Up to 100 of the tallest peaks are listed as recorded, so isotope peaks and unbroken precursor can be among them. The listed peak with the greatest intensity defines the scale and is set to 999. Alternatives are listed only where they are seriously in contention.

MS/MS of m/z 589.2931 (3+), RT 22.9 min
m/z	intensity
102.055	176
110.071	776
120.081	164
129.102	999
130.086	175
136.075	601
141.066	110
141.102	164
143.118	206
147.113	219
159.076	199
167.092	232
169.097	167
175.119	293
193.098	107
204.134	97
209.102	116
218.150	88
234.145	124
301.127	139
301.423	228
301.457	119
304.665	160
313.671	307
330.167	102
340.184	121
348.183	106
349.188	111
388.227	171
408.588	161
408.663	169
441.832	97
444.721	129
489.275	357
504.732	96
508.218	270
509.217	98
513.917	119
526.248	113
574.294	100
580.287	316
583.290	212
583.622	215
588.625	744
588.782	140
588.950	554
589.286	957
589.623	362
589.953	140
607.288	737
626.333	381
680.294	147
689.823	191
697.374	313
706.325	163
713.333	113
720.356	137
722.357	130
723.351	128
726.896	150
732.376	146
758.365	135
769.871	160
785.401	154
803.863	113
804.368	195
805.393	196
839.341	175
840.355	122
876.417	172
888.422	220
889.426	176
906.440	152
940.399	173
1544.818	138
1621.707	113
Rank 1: VQH(+57.02)ASPAGTYAHTVNR
Confidence in the match: 65%
Other contenders: n/a
Peak identities: imm H 110.07, imm Y 136.08, y1 175.12, y5-H2O++ 304.67, y5++ 313.67, b6-H2O++ 330.17, y6-H2O++ 340.18, y6++ 349.19, y3 388.23, b9-H2O++ 444.72, y4 489.28, b10-H2O++ 526.25, b5 580.29, precursor-H2O+++ 583.29, precursor-H2O+++ isotope 583.62, y5 626.33, b13++ 689.82, y6 697.37, y14++ 769.87, b8 805.39, b9-H2O 888.42, b9-H2O isotope 889.43, b9 906.44

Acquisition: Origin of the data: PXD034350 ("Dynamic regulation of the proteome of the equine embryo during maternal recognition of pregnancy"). Source species: Equus caballus. The study examines how the proteome and transcriptome of the equine embryo change during maternal recognition of pregnancy. Embryos were collected by uterine flushing from mares on days 10 to 13 after ovulation, and proteins were compared mainly between small (≤5 mm) and large (≥7 mm) embryos. Conditions of this sample: material: embryo (conceptus). The enzyme used for digestion was trypsin. Mass spectrometer: Q Exactive HF. Fragmentation method: HCD.